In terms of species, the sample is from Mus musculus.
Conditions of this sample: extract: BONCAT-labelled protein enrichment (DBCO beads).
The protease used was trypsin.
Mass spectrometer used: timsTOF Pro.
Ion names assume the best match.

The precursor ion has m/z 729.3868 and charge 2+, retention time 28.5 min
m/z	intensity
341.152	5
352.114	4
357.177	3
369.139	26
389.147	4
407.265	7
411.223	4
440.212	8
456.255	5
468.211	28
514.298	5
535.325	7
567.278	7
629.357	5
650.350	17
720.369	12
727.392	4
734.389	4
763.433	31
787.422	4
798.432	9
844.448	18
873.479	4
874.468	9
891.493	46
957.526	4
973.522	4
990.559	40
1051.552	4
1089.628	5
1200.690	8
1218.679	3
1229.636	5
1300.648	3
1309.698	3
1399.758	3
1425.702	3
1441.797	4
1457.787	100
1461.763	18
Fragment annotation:
  407.265 y3
  535.325 y4
  650.350 y5
  763.433 y6
  891.493 y7
  990.559 y8
  1089.628 y9
  1218.679 y10
  369.139 b3
  468.211 b4
  567.278 b5
  873.479 y7-H2O
  874.468 y7-NH3
  352.114 b3-NH3
  440.212 a4
  357.177 int. QEV
Peptide: (pyro)-QQEVVQIDQFLK
Confidence: 99%
Modified residues: cyclisation to pyroglutamate on the N-terminus | Calculated mass: 1456.7562 Da | Error: +2.0 ppm | Share of listed intensity explained: 51% | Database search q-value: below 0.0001 | From protein: F-box only protein 41 (Fbxo41, Q6NS60) | Position in protein: 299-310 | Protein's organism: Mus musculus | Neutral mass: 1456.759 Da | Residues the ladder does not order: Q1-Q2, F10-K12